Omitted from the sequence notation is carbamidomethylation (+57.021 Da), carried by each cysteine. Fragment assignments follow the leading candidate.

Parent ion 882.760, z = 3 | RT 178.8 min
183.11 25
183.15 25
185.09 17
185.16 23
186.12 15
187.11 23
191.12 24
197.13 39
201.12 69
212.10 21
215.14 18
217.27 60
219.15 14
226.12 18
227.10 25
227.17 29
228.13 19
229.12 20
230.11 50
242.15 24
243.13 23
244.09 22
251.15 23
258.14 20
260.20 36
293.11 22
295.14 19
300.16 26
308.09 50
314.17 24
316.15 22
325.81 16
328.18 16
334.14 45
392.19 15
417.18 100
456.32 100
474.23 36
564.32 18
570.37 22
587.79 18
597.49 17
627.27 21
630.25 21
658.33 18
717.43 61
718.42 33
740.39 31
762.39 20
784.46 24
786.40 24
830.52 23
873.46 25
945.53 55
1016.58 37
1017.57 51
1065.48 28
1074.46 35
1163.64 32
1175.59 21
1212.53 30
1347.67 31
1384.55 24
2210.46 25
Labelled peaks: 183.11 (b2-H2O); 201.12 (b2); 228.13 (internal VAG); 244.09 (internal AGD); 258.14 (b3); 260.20 (y2); 300.16 (internal ADI); 334.14 (internal FAD); 456.32 (y4); 570.37 (y5); 717.43 (y6); 830.52 (y7); 945.53 (y8); 1016.58 (y9); 1163.64 (y10); 1384.55 (b13)
Putative peptide: TVGM(ox)VAGDEESYEVFADIFNPVIK
ID confidence: 0.90
Calculated monoisotopic mass: 2645.2571 Da | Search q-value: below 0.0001 | Protein: Creatine kinase U-type, mitochondrial (ckmt1, Q7ZUN7) | Species: Danio rerio | Measured neutral mass: 2645.258 Da | Order taken from the database: T1-V2, M4-E13, P21-V22, I23-K24

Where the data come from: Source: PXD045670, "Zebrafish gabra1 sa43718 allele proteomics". Sample organism: Danio rerio. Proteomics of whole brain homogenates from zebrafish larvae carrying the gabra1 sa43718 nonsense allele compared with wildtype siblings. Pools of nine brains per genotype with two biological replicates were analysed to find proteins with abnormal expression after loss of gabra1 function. Sample details: material: whole brain homogenate. Peptides were produced with trypsin as the protease. Spectra from Q Exactive.